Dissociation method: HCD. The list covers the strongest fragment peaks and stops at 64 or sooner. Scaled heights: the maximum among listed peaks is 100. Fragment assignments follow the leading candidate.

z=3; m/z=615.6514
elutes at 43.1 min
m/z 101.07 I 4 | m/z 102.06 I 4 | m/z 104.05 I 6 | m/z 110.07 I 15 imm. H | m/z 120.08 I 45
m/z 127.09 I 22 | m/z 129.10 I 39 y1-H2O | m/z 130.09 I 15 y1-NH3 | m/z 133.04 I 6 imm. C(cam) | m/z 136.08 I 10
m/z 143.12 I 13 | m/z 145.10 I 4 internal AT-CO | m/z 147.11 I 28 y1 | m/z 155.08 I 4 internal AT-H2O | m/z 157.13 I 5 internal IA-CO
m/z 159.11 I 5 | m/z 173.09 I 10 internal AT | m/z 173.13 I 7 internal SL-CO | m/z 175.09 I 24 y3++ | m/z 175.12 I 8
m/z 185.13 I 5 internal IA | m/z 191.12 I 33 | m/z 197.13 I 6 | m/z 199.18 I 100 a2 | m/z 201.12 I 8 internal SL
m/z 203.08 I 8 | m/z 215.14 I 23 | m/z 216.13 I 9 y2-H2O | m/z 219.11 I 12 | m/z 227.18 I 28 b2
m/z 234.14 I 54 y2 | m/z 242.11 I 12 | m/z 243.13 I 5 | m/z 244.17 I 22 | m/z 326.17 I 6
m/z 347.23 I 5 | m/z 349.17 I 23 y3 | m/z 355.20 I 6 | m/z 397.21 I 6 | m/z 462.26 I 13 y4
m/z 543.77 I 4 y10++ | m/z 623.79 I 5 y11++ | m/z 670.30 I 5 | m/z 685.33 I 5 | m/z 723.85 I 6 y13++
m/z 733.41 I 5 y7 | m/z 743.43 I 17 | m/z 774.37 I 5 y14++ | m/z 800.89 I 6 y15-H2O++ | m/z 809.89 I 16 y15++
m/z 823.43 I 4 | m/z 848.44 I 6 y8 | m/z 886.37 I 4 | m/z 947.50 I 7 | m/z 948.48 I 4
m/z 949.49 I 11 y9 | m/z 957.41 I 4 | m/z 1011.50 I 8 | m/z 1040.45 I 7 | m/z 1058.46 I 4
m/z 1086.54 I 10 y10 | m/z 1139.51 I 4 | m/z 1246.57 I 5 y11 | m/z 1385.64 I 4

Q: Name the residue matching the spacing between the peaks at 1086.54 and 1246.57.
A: The distance between the peaks is 160.03, which fits the residue mass of cysteine (C) with carbamidomethylation, 160.03.

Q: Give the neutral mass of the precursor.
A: Applying (m/z − 1.00728) × 3 yields 1843.932 Da.

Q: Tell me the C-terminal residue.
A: K, that is, lysine.

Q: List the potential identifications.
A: IIATSLC(cam)HTDATVIDSK
Conf.: 99%

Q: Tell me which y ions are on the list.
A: y1, y2, y3, y4, y7, y8, y9, y10, y11, y13, y14 and y15.